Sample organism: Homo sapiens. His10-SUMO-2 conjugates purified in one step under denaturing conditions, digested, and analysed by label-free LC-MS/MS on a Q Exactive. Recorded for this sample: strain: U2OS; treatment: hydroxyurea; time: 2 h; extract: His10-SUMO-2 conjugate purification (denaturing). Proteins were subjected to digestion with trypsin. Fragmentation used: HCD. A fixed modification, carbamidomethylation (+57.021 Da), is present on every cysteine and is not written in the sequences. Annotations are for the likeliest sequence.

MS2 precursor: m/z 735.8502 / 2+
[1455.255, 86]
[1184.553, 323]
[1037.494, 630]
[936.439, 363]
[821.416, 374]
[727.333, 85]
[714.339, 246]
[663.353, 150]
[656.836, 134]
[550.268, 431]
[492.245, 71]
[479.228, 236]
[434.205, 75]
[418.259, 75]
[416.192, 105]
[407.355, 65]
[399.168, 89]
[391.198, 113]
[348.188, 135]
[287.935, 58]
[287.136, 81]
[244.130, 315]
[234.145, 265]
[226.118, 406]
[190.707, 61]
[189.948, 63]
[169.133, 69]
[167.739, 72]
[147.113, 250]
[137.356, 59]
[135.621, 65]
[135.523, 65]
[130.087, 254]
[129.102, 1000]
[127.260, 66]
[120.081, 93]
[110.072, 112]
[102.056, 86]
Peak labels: y1 +K (147.113); y2 +S (234.145); y3 +N (348.188); y4 +M (479.228); y5 +A (550.268); y6 +I (663.353); y8 +SA (821.416); y9 +D (936.439); y10 +T (1037.494); y11 +F (1184.553); y12++ +K (656.836); b2 +(+43.01)-DK (287.136); b3 +F (434.205); y1-H2O (129.102); y1-NH3 (130.087); b3-H2O (416.192); precursor-NH3++ (727.333); int. KFTD (492.245); imm F (120.081)
Proposed sequence: (+43.01)-DKFTDSAIAMNSK
Assignment confidence: 0.99
Alternative assignments: n/a
Modifications: carbamylation on the N-terminus; Calculated mass: 1469.6820 Da; Precursor mass error: +2.6 ppm; Share of listed intensity explained: 70%; Measured neutral mass: 1469.686 Da; Residues whose order the peaks leave open: S6-A7